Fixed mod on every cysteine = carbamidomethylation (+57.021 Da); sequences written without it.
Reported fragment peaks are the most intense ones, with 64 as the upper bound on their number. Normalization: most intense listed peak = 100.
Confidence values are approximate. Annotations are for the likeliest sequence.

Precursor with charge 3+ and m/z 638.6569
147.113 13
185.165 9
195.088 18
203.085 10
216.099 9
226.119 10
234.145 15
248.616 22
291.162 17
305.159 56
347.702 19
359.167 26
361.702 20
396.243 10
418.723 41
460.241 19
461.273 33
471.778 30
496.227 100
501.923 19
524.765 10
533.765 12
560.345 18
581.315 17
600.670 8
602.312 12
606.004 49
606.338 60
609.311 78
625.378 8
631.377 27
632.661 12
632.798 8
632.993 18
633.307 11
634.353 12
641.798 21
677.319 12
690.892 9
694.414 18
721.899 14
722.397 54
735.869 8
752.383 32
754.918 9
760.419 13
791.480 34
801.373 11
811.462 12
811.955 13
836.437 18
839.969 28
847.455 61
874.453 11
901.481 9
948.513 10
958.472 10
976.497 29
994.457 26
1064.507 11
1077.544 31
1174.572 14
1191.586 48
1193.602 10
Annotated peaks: 147.11 y1, 234.15 y2, 461.27 y4, 560.35 y5, 631.38 y6, 760.42 y7, 847.46 y8, 976.50 y9, 1077.54 y10, 1191.59 y11, 359.17 b3, 496.23 b4, 248.62 b4^2, 609.31 b5, 305.16 b5^2, 722.40 b6, 361.70 b6^2, 836.44 b7, 418.72 b7^2, 533.77 b9^2, 641.80 b11^2, 677.32 b12^2, 460.24 b8-18^2, 524.77 b9-18^2, 632.80 b11-18^2, 581.32 a5, 632.66 p-17^3, 216.10 int(NT), 632.99 p-17^3 M+1
Putative peptide: RSDHLINTESEAVNLSK via the M+1 peak [0.90]
Modifications: none
Elemental formula: C79H133N25O30
Explained intensity: 59%
Bond coverage: 13 of 16
Organism: Homo sapiens
Order not shown by the fragments: R1-D3, N14-L15

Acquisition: The material is from Homo sapiens. Recorded for this sample: strain: U2OS; treatment: hydroxyurea; time: 2 h; extract: His10-SUMO-2 conjugate purification (denaturing). Enzymatic digestion was performed using trypsin. Fragmentation was carried out by HCD.